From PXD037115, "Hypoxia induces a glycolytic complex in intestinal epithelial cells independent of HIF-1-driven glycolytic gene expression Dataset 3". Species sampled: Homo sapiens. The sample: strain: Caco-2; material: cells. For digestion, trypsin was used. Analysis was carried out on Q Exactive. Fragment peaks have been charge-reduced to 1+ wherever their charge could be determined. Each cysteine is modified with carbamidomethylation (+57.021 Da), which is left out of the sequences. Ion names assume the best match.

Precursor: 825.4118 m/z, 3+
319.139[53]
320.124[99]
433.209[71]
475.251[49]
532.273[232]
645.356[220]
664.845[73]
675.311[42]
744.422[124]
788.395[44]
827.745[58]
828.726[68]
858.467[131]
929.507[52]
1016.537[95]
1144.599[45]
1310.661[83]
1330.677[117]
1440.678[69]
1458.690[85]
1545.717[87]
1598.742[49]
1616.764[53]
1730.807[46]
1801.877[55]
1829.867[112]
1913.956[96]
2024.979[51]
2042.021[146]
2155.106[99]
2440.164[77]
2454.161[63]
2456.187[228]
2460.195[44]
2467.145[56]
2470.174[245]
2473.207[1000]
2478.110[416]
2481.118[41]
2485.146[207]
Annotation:
475.251: y4
532.273: y5 +G
645.356: y6 +L
744.422: y7 +V
858.467: y8 +N
929.507: y9 +A
1016.537: y10 +S
1144.599: y11 +Q
664.845: y13^2 +PS
319.139: b3 +NGF
675.311: b6 +IQS[Formyl]
788.395: b7 +L
1458.690: b13
1545.717: b14 +S
1616.764: b15 +A
1730.807: b16 +N
1829.867: b17 +V
1310.661: y13-H2O
2024.979: y19-H2O
1440.678: b13-H2O
1598.742: b15-H2O
1801.877: a17
Top candidate: NGFIQS[Formyl]LKDDPSQSANVLGEAQK 0.80; [Formyl]-NGFIQSLKDDPSQSANVLGEAQK 0.10; other 0.10
Localization is not certain.
From protein: Immunoglobulin G-binding protein A (spa, P38507); Position in protein: 62-84; Protein's organism: Staphylococcus aureus